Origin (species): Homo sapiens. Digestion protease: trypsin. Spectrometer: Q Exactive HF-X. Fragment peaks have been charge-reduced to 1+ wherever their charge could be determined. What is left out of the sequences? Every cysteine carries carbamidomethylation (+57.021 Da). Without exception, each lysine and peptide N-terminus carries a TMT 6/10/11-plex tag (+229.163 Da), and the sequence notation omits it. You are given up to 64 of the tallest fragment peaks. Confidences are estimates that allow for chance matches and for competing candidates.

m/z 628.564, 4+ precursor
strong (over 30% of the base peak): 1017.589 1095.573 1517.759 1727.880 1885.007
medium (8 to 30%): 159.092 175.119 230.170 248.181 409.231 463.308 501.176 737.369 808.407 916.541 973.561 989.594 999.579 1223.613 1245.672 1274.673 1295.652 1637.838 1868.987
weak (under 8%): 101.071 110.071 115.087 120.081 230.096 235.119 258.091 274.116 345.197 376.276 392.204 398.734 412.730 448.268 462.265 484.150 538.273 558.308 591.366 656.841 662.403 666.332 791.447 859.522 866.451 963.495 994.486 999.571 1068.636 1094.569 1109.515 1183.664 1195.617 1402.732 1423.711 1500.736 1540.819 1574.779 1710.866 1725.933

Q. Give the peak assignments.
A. 1017.589: b8; 1517.759: b12; 159.092: imm. W; 989.594: a8; 808.407: y7; 737.369: y6; 409.231: y3; 230.170: tag ion; 999.579: b8-18; 916.541: b7; 175.119: y1; 501.176: int(PCQD); 1274.673: b10; 110.071: imm. H; 994.486: y8; 666.332: y5; 392.204: y3-17; 538.273: y4; 101.071: imm. Q; 1109.515: y9; 1500.736: b12-17; 859.522: b6; 1402.732: b11

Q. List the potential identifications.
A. RATTVTGTPCQDWAAQEPHR (prob. 0.99)

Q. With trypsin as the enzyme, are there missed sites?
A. 1 altogether: after R1.

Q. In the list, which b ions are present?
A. b6, b7, b8, b10, b11 and b12.

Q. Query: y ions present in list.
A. y1, y3, y4, y5, y6, y7, y8 and y9.